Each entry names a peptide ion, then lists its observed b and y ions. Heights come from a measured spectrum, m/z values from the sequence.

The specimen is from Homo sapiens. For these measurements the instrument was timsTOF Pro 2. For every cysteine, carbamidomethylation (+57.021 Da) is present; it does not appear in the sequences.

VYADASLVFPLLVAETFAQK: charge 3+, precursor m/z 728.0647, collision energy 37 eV
[449.203, 212] [b4]
[493.277, 706] [y4]
[594.325, 595] [y5]
[607.272, 444] [b6]
[720.356, 585] [b7]
[723.367, 444] [y6]
[794.404, 293] [y7]
[893.473, 999] [y8]
[966.493, 474] [b9]
[1006.557, 878] [y9]
[1176.630, 252] [b11]
[1216.694, 444] [y11]

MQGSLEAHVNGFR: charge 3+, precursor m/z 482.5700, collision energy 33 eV
[365.193, 734] [y6++]
[379.209, 428] [y3]
[400.712, 352] [y7++]
[465.233, 240] [y8++]
[477.229, 250] [b9++]
[493.252, 321] [y4]
[565.291, 240] [y10++]
[592.320, 999] [y5]
[593.802, 214] [y11++]
[717.324, 56] [b7]
[729.379, 255] [y6]
[800.416, 974] [y7]
[929.459, 464] [y8]
[1042.543, 92] [y9]
[1186.596, 260] [y11]

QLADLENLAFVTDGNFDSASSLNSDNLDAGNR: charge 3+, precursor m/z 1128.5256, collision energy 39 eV
[346.183, 757] [y3]
[417.220, 329] [y4]
[532.247, 867] [y5]
[645.331, 253] [y6]
[670.341, 209] [b6]
[759.374, 253] [y7]
[874.401, 670] [y8]
[897.468, 615] [b8]
[948.920, 955] [y18++]
[961.433, 241] [y9]
[968.505, 274] [b9]
[1034.944, 724] [y20++]
[1075.476, 702] [y10]
[1085.468, 681] [y21++]
[1115.573, 439] [b10]
[1135.002, 955] [y22++]
[1188.560, 603] [y11]
[1208.536, 220] [y23++]
[1214.642, 571] [b11]
[1244.055, 670] [y24++]
[1275.592, 373] [y12]
[1315.689, 779] [b12]
[1357.618, 999] [y26++]
[1362.624, 592] [y13]
[1430.716, 724] [b13]
[1601.781, 110] [b15]
[1635.720, 494] [y16]